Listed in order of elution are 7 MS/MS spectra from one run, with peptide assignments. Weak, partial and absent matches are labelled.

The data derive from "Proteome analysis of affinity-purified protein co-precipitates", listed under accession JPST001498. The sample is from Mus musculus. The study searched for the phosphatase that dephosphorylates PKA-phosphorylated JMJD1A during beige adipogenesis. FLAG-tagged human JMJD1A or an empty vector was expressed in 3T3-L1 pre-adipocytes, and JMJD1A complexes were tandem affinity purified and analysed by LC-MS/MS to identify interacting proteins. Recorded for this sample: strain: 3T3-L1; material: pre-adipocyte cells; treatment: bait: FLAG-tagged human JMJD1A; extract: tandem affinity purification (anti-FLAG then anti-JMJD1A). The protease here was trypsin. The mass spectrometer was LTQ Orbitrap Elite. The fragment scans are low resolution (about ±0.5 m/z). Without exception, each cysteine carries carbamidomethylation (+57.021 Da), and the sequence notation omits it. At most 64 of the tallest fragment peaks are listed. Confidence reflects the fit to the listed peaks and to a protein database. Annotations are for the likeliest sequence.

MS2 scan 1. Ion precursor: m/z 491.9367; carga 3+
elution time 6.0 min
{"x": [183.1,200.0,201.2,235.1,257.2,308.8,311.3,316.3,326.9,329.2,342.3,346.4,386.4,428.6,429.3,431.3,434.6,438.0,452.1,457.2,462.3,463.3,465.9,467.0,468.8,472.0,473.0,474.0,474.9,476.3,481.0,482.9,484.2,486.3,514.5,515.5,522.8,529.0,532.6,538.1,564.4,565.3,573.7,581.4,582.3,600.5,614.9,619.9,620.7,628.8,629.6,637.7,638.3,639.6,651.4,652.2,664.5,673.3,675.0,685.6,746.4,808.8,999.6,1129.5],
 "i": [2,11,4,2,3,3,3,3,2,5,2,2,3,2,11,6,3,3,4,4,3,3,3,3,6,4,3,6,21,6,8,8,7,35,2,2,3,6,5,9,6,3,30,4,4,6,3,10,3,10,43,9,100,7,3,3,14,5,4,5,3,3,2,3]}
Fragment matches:
257.2: y2-18
346.4: y3
429.3: y7(2+)
486.3: p-18(3+)
600.5: b11(2+)
664.5: b12(2+)
What it could be: {"GSVEEDILERAKK": 0.25, "something unlisted": 0.75}

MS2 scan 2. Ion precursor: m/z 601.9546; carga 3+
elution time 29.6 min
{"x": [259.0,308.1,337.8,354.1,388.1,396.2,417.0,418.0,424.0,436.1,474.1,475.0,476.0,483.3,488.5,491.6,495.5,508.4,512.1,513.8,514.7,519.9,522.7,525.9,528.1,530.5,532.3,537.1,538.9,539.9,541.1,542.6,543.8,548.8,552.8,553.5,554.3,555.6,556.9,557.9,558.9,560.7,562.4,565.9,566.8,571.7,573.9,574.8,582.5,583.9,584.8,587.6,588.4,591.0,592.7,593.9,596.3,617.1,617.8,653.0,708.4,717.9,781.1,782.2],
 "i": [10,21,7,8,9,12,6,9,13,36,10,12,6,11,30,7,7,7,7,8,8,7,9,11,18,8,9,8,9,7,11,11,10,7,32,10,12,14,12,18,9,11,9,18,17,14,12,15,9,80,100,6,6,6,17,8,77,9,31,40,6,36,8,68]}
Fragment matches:
337.8: y6(2+)
354.1: b3-17
424.0: y8(2+)
488.5: y9(2+)
552.8: y10(2+)
565.9: b10(2+)
596.3: p-18(3+)
653.0: y12(2+)
782.2: y14(2+)
What it could be: {"QLEEAEEEATRANASR": 0.90}
Order not fixed by the main ion series: Q1-L2, A5-E6, A9-T10, R11-R16

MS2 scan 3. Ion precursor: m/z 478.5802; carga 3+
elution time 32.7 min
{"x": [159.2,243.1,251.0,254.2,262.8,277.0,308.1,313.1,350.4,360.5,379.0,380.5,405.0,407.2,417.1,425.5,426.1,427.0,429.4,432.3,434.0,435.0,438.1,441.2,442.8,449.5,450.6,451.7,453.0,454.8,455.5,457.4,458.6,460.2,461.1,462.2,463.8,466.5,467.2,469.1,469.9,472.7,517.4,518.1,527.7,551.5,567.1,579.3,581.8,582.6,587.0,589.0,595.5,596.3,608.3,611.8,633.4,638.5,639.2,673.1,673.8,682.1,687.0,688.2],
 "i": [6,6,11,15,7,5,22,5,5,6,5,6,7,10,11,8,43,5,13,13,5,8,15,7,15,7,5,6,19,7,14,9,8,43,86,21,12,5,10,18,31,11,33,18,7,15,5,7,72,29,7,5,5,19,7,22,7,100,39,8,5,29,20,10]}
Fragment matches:
159.2: b2
254.2: b3-18
417.1: y7(2+)
426.1: y11(3+)
460.2: y8(2+)
461.1: y4
462.2: y4+i
472.7: p-18(3+)
517.4: y9(2+)
581.8: y10(2+)
638.5: y11(2+)
682.1: y12(2+)
What it could be: {"ASLENSLEETKGR": 0.90}
Order not fixed by the main ion series: L7-E9, T10-R13

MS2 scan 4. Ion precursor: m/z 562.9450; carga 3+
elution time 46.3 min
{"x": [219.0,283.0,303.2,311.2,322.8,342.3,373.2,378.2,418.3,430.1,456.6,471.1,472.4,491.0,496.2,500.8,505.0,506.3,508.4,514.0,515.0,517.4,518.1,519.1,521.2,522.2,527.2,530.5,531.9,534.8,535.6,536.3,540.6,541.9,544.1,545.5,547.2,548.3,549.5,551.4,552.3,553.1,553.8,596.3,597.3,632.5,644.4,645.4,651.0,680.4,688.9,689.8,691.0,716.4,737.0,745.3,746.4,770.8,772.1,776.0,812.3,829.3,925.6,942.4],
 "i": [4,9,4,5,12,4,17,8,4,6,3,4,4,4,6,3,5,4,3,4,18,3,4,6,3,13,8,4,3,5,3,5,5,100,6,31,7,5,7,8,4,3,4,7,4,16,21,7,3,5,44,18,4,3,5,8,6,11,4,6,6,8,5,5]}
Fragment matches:
283.0: a2
303.2: y2
322.8: y5(2+)
373.2: y6(2+)
418.3: y3
496.2: b4
515.0: y9(2+)
522.2: b9(2+)
547.2: y4
596.3: y10(2+)
644.4: y5
645.4: y5+i
688.9: y12(2+)
745.3: y6
770.8: b13(2+) or y13(2+)
829.3: b7
942.4: b8
What it could be: {"M[+15.9949]YNAYGLITPEDRK": 0.99}
Order not fixed by the main ion series: M1-Y2, N3-A4, G6-L7, R13-K14

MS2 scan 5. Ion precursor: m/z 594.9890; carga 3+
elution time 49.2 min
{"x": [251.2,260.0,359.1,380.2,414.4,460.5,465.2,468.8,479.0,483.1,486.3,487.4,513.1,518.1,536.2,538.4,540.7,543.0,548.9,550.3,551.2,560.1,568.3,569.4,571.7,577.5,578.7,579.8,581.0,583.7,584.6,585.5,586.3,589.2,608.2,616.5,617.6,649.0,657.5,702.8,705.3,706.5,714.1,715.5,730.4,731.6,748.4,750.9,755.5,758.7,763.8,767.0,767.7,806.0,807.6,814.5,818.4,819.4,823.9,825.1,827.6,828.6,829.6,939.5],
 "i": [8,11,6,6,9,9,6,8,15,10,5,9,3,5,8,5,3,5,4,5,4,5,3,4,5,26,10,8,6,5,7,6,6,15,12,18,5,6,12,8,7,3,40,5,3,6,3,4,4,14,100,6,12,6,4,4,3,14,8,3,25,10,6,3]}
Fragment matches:
251.2: b2
260.0: y4(2+)
380.2: b3
414.4: y7(2+)
479.0: b8(2+)
483.1: y8(2+)
702.8: y12(2+)
730.4: y6
767.0: y13(2+)
819.4: b7
823.9: y14(2+)
827.6: y7
828.6: y7+i
What it could be: {"HLEINPDHPIVETLR": 0.98}
Order not fixed by the main ion series: I4-D7, I10-V11, E12-R15

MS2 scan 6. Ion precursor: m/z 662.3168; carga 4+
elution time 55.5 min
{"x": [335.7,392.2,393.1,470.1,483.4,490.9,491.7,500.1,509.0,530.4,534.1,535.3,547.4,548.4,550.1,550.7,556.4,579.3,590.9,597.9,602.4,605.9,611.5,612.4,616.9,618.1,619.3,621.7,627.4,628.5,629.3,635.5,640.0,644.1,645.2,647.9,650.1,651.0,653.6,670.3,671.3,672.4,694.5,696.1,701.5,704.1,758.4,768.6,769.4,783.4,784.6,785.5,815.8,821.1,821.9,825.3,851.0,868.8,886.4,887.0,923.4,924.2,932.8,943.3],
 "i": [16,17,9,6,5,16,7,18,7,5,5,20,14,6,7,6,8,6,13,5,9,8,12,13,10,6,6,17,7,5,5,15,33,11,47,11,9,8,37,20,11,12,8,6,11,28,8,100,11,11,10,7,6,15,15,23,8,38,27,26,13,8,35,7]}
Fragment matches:
335.7: b5(2+)
392.2: b6(2+)
556.4: b9(2+)
611.5: y9(2+)
619.3: y4
640.0: y10(2+)
670.3: b5
671.3: b5+i
704.1: y11(2+)
768.6: y12(2+)
783.4: b6
868.8: y14(2+)
932.8: y15(2+)
What it could be: {"HYQQLLQSLEQGEQEESRCQR": 0.90}
Order not fixed by the main ion series: H1-L5, S8-L9, E13-S17, R18-R21

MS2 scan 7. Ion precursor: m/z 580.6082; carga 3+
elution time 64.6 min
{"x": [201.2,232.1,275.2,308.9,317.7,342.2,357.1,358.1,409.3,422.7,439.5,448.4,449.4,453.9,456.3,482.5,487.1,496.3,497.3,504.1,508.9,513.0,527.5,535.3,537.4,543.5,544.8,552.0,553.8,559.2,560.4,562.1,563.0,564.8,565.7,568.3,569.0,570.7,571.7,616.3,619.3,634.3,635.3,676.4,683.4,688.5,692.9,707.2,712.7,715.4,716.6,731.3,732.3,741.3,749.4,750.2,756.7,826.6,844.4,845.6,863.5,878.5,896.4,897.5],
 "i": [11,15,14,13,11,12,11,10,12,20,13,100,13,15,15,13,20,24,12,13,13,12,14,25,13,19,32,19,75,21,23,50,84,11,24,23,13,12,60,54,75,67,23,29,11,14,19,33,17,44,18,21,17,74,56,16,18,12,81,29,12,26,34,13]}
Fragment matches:
357.1: b3
422.7: b7(2+)
456.3: b4
496.3: b8(2+)
544.8: b9-18(2+)
553.8: b9(2+)
563.0: y9(2+)
616.3: b5
634.3: y5
635.3: y5+i
715.4: b6
716.6: b6+i
731.3: y6-18
749.4: y6
750.2: y6+i
844.4: b7
845.6: b7+i
896.4: y7
897.5: y7+i
What it could be: {"DLKVCVEFDGESWR": 0.99}
Order not fixed by the main ion series: D1-K3, G10-R14